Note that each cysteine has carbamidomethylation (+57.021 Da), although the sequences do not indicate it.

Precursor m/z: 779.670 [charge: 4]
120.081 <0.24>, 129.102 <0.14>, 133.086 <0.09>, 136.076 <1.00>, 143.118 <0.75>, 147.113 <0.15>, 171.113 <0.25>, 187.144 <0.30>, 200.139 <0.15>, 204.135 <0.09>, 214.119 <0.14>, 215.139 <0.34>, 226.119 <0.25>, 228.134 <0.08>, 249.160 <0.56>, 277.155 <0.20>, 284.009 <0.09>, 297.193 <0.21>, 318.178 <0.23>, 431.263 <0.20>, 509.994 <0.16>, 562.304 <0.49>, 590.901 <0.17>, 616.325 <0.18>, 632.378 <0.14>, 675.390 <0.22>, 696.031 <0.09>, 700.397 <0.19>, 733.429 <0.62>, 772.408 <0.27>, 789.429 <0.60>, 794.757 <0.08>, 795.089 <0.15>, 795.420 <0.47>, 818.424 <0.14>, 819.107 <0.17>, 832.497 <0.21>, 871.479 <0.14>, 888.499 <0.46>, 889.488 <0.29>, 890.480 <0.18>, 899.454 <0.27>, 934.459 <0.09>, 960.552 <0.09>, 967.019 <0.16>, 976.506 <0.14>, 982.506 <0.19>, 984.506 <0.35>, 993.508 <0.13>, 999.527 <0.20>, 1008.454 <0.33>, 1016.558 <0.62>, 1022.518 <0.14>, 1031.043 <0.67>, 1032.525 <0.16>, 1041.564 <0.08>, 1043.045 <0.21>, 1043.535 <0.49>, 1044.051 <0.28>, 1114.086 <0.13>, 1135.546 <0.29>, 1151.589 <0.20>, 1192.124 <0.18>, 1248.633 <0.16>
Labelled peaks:
147.113: y1 +K
204.135: y2 +G
318.178: y3 +N
431.263: y4 +L
562.304: y5 +M
675.390: y6 +L
789.429: y7 +N
888.499: y8 +V
1016.558: y9 +Q
171.113: b2 +GI
1151.589: b10
993.508: b17(2+)
1114.086: b19(2+) +IQ
129.102: y1-H2O
772.408: y7-NH3
871.479: y8-NH3
999.527: y9-NH3
984.506: b17-H2O(2+)
143.118: a2
187.144: internal TI-CO
200.139: internal QV-CO
214.119: internal VN
215.139: internal TI
228.134: internal QV
249.160: internal IY-CO
277.155: internal IY
120.081: imm. F
136.076: imm. Y
Possible identities: {"GIYSFSFHVIKVYQSQTIQVNLMLNGK via the M+1 peak": "very likely"}
Chemical formula: C144H224N36O39S | Calculated mass: 3113.6372 Da | Bond coverage: 12 of 26 | Taxon: Homo sapiens | Neutral mass: 3114.651 Da (M+1 peak) | Residues whose order the peaks leave open: G1-I2, Y3-I10, K11-T17

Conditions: The analysed material came from Homo sapiens. Enzyme used for proteolysis: trypsin. Fragmentation by HCD.